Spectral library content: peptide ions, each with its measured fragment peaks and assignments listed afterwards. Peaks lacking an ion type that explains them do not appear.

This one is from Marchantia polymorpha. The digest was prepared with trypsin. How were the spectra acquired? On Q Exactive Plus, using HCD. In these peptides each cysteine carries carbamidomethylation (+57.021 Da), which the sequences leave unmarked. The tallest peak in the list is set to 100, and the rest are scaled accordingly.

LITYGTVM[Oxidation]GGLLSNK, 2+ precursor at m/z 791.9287
m/z 129.10 h 24 id y1-H2O
m/z 136.08 h 21 id immonium Y
m/z 147.11 h 17 id y1
m/z 199.18 h 100 id a2
m/z 215.14 h 9 id IT internal
m/z 227.17 h 68 id b2
m/z 237.12 h 43 id TY-CO internal
m/z 261.15 h 13 id y2
m/z 265.12 h 17 id TY internal
m/z 310.21 h 25 id b3-H2O
m/z 322.14 h 10 id TYG internal
m/z 328.22 h 31 id b3
m/z 348.19 h 35 id y3
m/z 461.27 h 16 id y4
m/z 537.78 h 13 id y11-H2O++
m/z 628.32 h 14 id y12++
m/z 669.83 h 9 id y13-H2O++
m/z 678.85 h 10 id y13++
m/z 688.40 h 29 id y7
m/z 771.44 h 12 id y8-CH4SO
m/z 835.43 h 35 id y8
m/z 934.50 h 23 id y9
m/z 1028.57 h 23 id y11-CH4SO
m/z 1035.55 h 16 id y10
m/z 1092.57 h 62 id y11
m/z 1191.64 h 12 id y12-CH4SO
m/z 1255.63 h 27 id y12
m/z 1292.68 h 19 id y13-CH4SO
m/z 1356.68 h 42 id y13
Posterior probability: 99%

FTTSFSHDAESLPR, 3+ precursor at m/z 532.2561
m/z 110.07 h 13 id immonium H
m/z 120.08 h 100 id immonium F
m/z 175.12 h 7 id y1
m/z 221.13 h 32 id a2
m/z 249.12 h 11 id b2
m/z 462.73 h 17 id y8++
m/z 472.29 h 10 id y4
m/z 506.25 h 16 id y9++
m/z 579.78 h 12 id y10++
m/z 601.33 h 8 id y5
m/z 623.30 h 18 id y11++
m/z 672.37 h 14 id y6
m/z 673.82 h 41 id y12++
m/z 724.34 h 12 id y13++
m/z 787.39 h 22 id y7
m/z 924.46 h 10 id y8
m/z 1011.48 h 9 id y9
Posterior probability: 99%

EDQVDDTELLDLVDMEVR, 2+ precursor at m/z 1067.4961
m/z 101.07 h 34 id immonium Q
m/z 175.12 h 30 id y1
m/z 200.14 h 10 id QV-CO internal
m/z 227.07 h 13 id b2-H2O
m/z 228.13 h 10 id QV internal
m/z 244.09 h 24 id DQ internal
m/z 274.19 h 24 id y2
m/z 355.12 h 65 id b3-H2O
m/z 373.13 h 67 id b3
m/z 403.23 h 13 id y3
m/z 454.19 h 22 id b4-H2O
m/z 472.20 h 17 id b4
m/z 534.27 h 46 id y4
m/z 569.22 h 12 id b5-H2O
m/z 649.30 h 75 id y5
m/z 748.36 h 37 id y6
m/z 765.38 h 9 id y13-H2O++
m/z 785.29 h 21 id b7-H2O
m/z 861.44 h 45 id y7
m/z 976.48 h 100 id y8
m/z 1045.42 h 12 id b9
m/z 1089.56 h 94 id y9
m/z 1202.64 h 70 id y10
m/z 1331.69 h 40 id y11
m/z 1432.73 h 37 id y12
m/z 1547.76 h 31 id y13
m/z 1662.78 h 77 id y14
m/z 1761.86 h 22 id y15
Posterior probability: 99%

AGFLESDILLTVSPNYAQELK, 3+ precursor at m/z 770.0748
m/z 120.08 h 100 id immonium F
m/z 129.10 h 17 id y1-H2O
m/z 130.09 h 10 id y1-NH3
m/z 136.07 h 15 id immonium Y
m/z 147.11 h 17 id y1
m/z 173.13 h 15 id TV-CO internal
m/z 187.11 h 13 id VS internal
m/z 197.13 h 18 id LT-H2O internal
m/z 201.12 h 15 id TV internal
m/z 212.10 h 13 id PN internal
m/z 215.14 h 9 id LT internal
m/z 243.13 h 8 id LE internal
m/z 260.20 h 12 id y2
m/z 276.13 h 40 id b3
m/z 361.22 h 14 id a4
m/z 389.22 h 12 id b4
m/z 429.23 h 10 id SDIL internal
m/z 481.75 h 49 id y8++
m/z 517.29 h 10 id y4
m/z 518.26 h 10 id b5
m/z 525.26 h 16 id y9++
m/z 588.33 h 14 id y5
m/z 703.31 h 10 id PNYAQE internal
m/z 720.32 h 15 id b7
m/z 751.40 h 16 id y6
m/z 815.39 h 9 id b8-H2O
m/z 833.40 h 33 id b8
m/z 865.44 h 19 id y7
m/z 946.48 h 35 id b9
m/z 962.49 h 98 id y8
m/z 1049.52 h 85 id y9
m/z 1142.61 h 15 id b11-H2O
m/z 1148.59 h 22 id y10
m/z 1249.64 h 20 id y11
Posterior probability: 99%